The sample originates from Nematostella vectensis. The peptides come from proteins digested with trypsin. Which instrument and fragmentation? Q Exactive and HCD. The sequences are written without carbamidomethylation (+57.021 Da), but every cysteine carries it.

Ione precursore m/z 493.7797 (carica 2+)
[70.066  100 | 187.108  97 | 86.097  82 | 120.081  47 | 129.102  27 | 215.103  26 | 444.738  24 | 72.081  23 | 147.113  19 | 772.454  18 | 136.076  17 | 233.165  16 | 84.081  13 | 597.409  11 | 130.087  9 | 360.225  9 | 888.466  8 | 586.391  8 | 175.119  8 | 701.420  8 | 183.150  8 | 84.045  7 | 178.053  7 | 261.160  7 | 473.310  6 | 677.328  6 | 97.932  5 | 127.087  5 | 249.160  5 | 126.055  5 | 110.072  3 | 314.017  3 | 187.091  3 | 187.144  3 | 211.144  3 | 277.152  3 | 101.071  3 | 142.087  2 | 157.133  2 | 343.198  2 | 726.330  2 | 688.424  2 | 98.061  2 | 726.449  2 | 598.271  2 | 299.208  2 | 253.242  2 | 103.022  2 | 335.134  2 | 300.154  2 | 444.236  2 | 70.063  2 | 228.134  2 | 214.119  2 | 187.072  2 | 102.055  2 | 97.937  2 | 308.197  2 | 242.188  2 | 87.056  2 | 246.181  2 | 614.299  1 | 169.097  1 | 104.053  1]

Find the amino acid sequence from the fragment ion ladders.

Precursor at m/z 493.7797 and 2+, hence neutral mass 985.545 Da.

Here is the y series, read from the C-terminus and starting from water plus a proton (19.018):
y1 147.113: +128.095 = K
y2 246.181: +99.068 = V
y3 360.225: +114.044 = N
y4 473.310: +113.085 = L/I
y5 586.391: +113.081 = L/I
y6 701.420: +115.029 = D
y7 772.454: +71.034 = A
Gap from the last y ion to MH+: 214.10 = perhaps D + V (order unknown)

Combined: <gap 214.10>ADLLNVK. These steps give only the mass of each gap. Mass does not tell L from I, so L stands for either.

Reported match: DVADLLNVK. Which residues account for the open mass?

Gap 214.10 -> DV (214.095)
The whole peptide comes to 985.544 Da, against 985.545 measured.

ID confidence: 99%
Peak annotations: 147.113: y1 +K | 246.181: y2 +V | 360.225: y3 +N | 473.310: y4 +L | 586.391: y5 +L | 701.420: y6 +D | 772.454: y7 +A | 215.103: b2 +DV | 129.102: y1-H2O | 130.087: y1-NH3 | 343.198: y3-NH3 | 187.108: a2 | 187.072: AD internal | 214.119: NV internal | 228.134: LN internal | 300.154: ADL internal | 72.081: imm(V) | 84.081: imm(K-NH3) | 86.097: imm(L/I) | 87.056: imm(N)